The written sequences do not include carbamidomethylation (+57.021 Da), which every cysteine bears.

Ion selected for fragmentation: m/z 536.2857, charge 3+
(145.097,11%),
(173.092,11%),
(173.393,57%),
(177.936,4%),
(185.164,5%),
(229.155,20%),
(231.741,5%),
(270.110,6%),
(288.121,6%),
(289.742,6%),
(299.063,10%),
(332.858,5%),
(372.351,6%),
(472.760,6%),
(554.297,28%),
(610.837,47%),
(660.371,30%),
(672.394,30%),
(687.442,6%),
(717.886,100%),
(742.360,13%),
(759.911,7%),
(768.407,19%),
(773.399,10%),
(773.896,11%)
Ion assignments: y7^2 (472.760), y8^2 (554.297), y9^2 (610.837), y10^2 (660.371), y11^2 (717.886), y12^2 (768.407), b2 (173.092), b3 (288.121), b3-18 (270.110), a2 (145.097)
Leading candidate: ATDVLYLEELERR, 99%
Formula: C70H115N19O24
Monoisotopic mass: 1605.8362 Da
Precursor mass error: -0.6 ppm
Share of listed intensity explained: 57%
Bonds covered: 6 of 12
Species: Ferrimicrobium acidiphilum

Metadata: Material from Ferrimicrobium acidiphilum DSM 19497 was analysed. Experimental condition: run type: fraction series; strain: DSM 19497; material: cells; fraction: basic reverse phase fraction 07. The peptides come from proteins digested with trypsin. Acquisition: HCD on Orbitrap Fusion.